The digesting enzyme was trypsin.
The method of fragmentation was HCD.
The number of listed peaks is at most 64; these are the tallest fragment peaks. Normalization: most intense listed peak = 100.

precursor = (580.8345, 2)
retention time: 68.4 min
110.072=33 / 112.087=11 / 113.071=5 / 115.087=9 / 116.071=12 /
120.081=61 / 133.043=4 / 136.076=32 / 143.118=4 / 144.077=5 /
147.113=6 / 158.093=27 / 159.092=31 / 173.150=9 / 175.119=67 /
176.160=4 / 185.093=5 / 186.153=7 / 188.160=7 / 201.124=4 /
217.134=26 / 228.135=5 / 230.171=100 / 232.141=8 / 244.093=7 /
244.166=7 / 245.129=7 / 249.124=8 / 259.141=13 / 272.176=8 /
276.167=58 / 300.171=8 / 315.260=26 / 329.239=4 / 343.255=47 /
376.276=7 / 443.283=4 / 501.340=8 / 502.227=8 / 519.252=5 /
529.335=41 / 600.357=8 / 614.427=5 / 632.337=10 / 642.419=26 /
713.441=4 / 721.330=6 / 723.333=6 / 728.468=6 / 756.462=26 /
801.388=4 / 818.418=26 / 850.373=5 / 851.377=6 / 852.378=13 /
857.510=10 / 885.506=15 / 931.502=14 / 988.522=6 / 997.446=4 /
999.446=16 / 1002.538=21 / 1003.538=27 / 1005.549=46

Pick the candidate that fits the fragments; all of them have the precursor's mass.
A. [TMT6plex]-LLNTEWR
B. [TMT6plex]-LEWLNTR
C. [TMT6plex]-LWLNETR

C fits best. b and y ion matches: 3 for A, 5 for B and 10 for C.

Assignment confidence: firm, 99%
Annotation: 230.171 [tag ion], 175.119 [y1], 276.167 [y2], 343.255 [b1], 529.335 [b2], 159.092 [immonium W], 158.093 [y1-NH3], 756.462 [b4], 642.419 [b3], 818.418 [y6], 315.260 [a1], 885.506 [b5], 259.141 [y2-NH3], 112.087 [immonium R-NH3], 857.510 [a5], 632.337 [y5], 300.171 [int(WL)], 272.176 [int(WL-CO)], 502.227 [y4-NH3], 501.340 [a2], 244.093 [int(NE)], 728.468 [a4], 228.135 [int(LN)], 519.252 [y4], 614.427 [a3], 801.388 [y6-NH3]